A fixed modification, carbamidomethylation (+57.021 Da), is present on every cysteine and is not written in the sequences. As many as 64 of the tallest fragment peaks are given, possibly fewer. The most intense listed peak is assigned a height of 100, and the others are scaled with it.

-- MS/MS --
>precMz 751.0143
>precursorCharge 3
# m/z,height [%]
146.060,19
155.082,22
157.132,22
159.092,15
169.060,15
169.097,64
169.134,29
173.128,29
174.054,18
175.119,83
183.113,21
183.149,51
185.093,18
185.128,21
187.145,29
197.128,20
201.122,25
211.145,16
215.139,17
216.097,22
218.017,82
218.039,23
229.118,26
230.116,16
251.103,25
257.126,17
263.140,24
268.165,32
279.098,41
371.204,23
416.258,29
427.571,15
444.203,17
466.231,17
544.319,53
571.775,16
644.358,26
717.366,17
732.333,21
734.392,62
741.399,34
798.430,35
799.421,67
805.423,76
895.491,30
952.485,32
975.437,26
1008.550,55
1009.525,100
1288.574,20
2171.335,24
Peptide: YDGTVAEVEDYGFAW(kyn)QAGLR
How sure: weak
Not ruled out: nothing close
Fragment assignments: y9 = 1009.53, y1 = 175.12, y7 = 805.42, y6 = 734.39, y5 = 544.32, b2 = 279.10, y8 = 952.49, y4 = 416.26, a2 = 251.10, y6-17 = 717.37, W immonium = 159.09

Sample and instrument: Sample species: Homo sapiens. Experimental condition: material: cells; extract: streptavidin pull-down of biotinylated proteins. Protein digestion was performed with trypsin. Instrument | Q Exactive HF. Multiply charged fragments may be listed at their singly charged m/z, since the data were charge-deconvoluted.